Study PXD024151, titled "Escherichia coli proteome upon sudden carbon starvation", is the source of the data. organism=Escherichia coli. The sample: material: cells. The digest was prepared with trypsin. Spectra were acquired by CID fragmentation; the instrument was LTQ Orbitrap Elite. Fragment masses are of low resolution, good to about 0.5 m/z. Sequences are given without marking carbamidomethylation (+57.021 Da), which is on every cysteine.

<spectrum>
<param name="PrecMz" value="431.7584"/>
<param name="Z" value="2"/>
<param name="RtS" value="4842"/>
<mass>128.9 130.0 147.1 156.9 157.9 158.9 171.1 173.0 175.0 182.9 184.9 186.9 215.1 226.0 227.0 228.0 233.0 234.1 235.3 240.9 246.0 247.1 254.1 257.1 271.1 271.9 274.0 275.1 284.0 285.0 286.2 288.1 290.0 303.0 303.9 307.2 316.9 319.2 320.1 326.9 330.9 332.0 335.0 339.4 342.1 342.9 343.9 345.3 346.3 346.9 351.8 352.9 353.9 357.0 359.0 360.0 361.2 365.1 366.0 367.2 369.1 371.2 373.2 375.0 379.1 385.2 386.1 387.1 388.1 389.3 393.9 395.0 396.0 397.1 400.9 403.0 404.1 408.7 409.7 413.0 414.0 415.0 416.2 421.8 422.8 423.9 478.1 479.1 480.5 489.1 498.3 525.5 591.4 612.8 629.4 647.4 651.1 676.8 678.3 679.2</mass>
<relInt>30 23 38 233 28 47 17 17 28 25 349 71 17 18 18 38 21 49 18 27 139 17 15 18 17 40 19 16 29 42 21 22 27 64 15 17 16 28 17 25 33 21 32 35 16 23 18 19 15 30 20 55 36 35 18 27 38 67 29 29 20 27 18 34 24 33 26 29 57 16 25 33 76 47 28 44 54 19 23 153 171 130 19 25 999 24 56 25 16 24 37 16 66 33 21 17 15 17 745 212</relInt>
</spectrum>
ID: ALSILMSK
Confidence in the match: 99%
Modified residues: none; Chemical formula: C38H71N9O11S; Calculated monoisotopic mass: 861.4994 Da; Explained intensity: 50%; Backbone bonds with an ion: 5 of 7; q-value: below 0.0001; From protein: Lipopolysaccharide 1,2-glucosyltransferase (waaJ, P27129); Location: 200-207; Species: Escherichia coli; Observed mass: 861.502 Da; Order not shown by the fragments: A1-L2, S3-I4
What each peak is:
y1: 147.1
a2: 156.9
b2: 184.9
y2: 234.1
y3: 365.1
b4: 385.2
precursor-18^2+: 422.8
y4: 478.1
y4 13C: 479.1
b5: 498.3
b6: 629.4
y6: 678.3
y6 13C: 679.2